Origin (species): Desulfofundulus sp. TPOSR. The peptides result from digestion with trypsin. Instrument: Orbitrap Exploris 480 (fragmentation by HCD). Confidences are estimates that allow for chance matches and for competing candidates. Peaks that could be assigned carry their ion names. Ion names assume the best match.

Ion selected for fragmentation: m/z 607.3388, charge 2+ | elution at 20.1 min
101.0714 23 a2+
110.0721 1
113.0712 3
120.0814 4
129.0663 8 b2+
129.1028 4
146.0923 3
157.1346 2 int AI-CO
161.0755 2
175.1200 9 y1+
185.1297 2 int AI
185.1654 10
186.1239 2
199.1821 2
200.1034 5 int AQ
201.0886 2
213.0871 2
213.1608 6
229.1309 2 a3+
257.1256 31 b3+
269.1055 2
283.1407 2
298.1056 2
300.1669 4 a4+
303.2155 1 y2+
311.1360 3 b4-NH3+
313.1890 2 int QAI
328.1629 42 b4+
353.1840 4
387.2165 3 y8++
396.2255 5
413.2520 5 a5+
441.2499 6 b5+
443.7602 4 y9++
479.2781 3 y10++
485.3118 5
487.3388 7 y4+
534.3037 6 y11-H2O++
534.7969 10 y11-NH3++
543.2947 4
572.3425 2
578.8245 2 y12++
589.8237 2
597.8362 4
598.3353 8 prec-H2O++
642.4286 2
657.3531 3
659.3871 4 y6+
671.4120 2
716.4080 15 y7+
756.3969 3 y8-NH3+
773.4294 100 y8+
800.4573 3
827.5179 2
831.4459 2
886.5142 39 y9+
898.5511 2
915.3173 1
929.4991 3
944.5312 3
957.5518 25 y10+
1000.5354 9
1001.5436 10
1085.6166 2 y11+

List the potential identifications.
- GAQAIGGGDAIKR (0.99)

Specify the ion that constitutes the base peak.
m/z 773.4294 is assigned as y8+, that is, the last 8 residues (GGGDAIKR), charge 1+.

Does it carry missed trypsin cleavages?
Yes: after K12 (1 in all).